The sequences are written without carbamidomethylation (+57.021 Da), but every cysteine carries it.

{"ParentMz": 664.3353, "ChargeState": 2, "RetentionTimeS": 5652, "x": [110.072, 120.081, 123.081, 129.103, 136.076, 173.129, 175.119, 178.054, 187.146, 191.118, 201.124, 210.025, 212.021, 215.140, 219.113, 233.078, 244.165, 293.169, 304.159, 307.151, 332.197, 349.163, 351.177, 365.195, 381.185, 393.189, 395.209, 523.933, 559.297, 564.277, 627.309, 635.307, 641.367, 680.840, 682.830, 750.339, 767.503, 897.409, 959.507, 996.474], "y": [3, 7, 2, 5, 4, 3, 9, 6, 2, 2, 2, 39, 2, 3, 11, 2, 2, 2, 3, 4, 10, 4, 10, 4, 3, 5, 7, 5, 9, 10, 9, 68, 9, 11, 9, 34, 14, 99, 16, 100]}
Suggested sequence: FAIVFDAGSTGSR
Match probability: 0.99
Other possibilities: none in contention
Modified residues: none
Theoretical neutral mass: 1326.6568 Da
Explained intensity: 64%
Bonds covered: 7 of 12
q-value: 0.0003
From protein: Apyrase (CHLRE_06g273500v5, A0A2K3DNI0)
Location: 70-82
Order taken from the database: F1-A2, G8-S12
Interpreted peaks: imm F = 120.081; y1 = 175.119; a2 = 191.118; b2 = 219.113; b3 = 332.197; y6 = 564.277; y7 = 635.307; y8 = 750.339; y9 = 897.409; y10 = 996.474

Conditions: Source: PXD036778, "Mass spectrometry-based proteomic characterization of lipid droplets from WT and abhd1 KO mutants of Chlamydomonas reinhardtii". Sample organism: Chlamydomonas reinhardtii. Lipid droplets were isolated from nitrogen-starved Chlamydomonas reinhardtii wild type and two abhd1 insertional knockout mutants. Label-free proteomics compares the LD protein composition between the mutants and wild type, with three replicates each. Experimental condition: material: isolated lipid droplets; treatment: nitrogen starvation; genotype: wild type. Peptides were generated by digestion with trypsin. The spectra were recorded on Q Exactive HF.